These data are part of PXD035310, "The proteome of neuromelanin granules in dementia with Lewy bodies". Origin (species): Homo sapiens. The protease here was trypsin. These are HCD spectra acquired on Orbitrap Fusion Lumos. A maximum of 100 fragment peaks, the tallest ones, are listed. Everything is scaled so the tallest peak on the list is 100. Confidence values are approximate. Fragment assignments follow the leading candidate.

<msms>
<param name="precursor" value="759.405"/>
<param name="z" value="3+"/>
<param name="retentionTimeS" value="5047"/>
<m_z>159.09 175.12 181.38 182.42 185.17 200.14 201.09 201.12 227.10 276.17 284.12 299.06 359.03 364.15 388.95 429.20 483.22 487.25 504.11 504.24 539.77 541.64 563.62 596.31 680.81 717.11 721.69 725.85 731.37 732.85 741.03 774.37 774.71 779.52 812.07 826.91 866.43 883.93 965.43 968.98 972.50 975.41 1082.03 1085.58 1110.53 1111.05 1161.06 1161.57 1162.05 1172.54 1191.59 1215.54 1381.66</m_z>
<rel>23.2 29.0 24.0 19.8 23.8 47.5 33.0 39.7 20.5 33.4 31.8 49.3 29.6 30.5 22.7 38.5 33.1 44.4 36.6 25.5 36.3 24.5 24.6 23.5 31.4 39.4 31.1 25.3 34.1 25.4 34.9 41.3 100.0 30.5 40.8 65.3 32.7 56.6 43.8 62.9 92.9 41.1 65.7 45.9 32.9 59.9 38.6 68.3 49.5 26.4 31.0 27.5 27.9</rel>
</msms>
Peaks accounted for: 504.24 (y4); 731.37 (y6); 972.50 (y9); 1085.58 (y10); 965.43 (b9); 483.22 (b9++); 539.77 (b10++); 1191.59 (b11); 596.31 (b11++)
Leading candidate: GHLDNISNNLLIGAINIE(cam)NGK
Probability correct: 30%
Next best: GHLDNISNNLLIGAINIENGK(cam) - 5%
Observed mass: 2275.193 Da